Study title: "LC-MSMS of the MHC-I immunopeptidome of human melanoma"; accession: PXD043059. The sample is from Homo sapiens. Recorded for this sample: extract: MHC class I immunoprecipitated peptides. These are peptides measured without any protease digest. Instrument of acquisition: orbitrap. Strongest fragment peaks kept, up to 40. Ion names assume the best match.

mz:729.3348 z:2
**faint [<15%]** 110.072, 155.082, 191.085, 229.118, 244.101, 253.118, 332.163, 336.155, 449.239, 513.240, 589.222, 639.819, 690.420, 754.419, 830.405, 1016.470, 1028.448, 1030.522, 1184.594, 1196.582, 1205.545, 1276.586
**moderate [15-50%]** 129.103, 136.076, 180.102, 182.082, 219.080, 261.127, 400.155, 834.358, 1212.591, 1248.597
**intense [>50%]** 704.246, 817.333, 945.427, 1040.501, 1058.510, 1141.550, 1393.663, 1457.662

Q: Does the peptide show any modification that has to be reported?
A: Yes. Mods: oxidation on M10.

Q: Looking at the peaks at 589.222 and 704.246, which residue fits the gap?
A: Difference 115.024, in line with aspartate (D) (residue mass 115.027).

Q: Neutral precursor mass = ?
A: 1456.655 Da = 2 × (m/z − 1.00728).

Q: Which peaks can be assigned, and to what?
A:
182.082,y1
253.118,y2
400.155,y3
513.240,y4
754.419,y6
589.222,b5
704.246,b6
817.333,b7
945.427,b8
1058.510,b9
1205.545,b10
1276.586,b11
336.155,y3-CH4SO
449.239,y4-CH4SO
690.420,y6-CH4SO
1040.501,b9-H2O
1141.550,b10-CH4SO
1212.591,b11-CH4SO
1030.522,a9
1248.597,a11
1457.662,prec
191.085,internal M[Oxidation]A-CO
219.080,internal M[Oxidation]A
229.118,internal DL
261.127,internal LM[Oxidation]
332.163,internal LM[Oxidation]A
136.076,immonium Y

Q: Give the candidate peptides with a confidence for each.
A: DSDRDDLKLM[Oxidation]AY [99%]

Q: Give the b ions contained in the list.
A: b5, b6, b7, b8, b9, b10 and b11.

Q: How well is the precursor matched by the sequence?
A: The theoretical m/z is 729.3325, which gives an error of +3.2 ppm.

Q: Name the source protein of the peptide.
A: PAX-interacting protein 1 (PAXIP1, Q6ZW49), residues 718 to 729.

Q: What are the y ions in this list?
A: y1, y2, y3, y4 and y6.